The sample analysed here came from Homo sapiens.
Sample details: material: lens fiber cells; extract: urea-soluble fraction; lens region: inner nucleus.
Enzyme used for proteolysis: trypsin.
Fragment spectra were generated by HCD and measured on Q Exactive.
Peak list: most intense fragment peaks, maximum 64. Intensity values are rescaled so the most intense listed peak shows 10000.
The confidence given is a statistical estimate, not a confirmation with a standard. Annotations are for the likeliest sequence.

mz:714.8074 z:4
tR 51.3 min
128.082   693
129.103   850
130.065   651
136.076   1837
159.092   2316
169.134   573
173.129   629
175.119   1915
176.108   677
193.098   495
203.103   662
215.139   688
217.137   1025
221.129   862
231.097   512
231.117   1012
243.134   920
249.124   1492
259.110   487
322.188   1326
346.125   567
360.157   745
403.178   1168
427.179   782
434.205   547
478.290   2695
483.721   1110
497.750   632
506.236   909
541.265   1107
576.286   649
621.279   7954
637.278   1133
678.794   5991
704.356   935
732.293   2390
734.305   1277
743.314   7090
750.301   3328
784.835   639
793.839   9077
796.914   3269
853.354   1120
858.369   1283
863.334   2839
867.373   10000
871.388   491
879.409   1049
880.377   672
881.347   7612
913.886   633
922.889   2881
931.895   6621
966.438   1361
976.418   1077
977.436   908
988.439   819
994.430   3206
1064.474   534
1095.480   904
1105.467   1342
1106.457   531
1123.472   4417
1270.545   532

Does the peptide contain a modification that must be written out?
Affirmative: deamidation on Q6, carbamidomethylation on C14 and carbamidomethylation on C16.

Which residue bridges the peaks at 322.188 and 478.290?
Subtraction gives 156.102, which matches the residue mass of arginine (R) (156.101).

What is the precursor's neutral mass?
2855.200 Da, found by subtracting 1.00728 from the m/z and multiplying the difference by 4.

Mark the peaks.
175.119 y1, 322.188 y2, 478.290 y3, 497.750 y7²⁺, 541.265 y8²⁺, 621.279 y9²⁺, 678.794 y10²⁺, 743.314 y11²⁺, 793.839 y12²⁺, 867.373 y13²⁺, 931.895 y14²⁺, 988.439 y15²⁺, 871.388 y20³⁺, 750.301 b6, 881.347 b7, 994.430 b8, 1123.472 b9, 1270.545 b10, 576.286 y4-NH3, 734.305 y11-H2O²⁺, 784.835 y12-H2O²⁺, 858.369 y13-H2O²⁺, 922.889 y14-H2O²⁺, 732.293 b6-H2O, 863.334 b7-H2O, 976.418 b8-H2O, 1105.467 b9-H2O, 1106.457 b9-NH3, 853.354 a7, 966.438 a8, 1095.480 a9, 203.103 int. TE-CO, 215.139 int. IE-CO, 221.129 int. FT-CO, 231.097 int. TE, 243.134 int. IE, 249.124 int. FT, 346.125 int. TED, 506.236 int. YRGQ(+0.98), 136.076 imm. Y

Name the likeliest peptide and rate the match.
  EDYRGQ(+0.98)MIEFTEDC(+57.02)SC(+57.02)LQDRFR | 0.95

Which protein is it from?
Gamma-crystallin D (CRYGD, P07320), residues 96 to 117.

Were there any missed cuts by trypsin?
Count: 2. Location: after R4 and R20.

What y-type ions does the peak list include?
y1, y2, y3, y7, y8, y9, y10, y11, y12, y13, y14, y15 and y20.

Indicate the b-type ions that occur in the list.
b6, b7, b8, b9 and b10.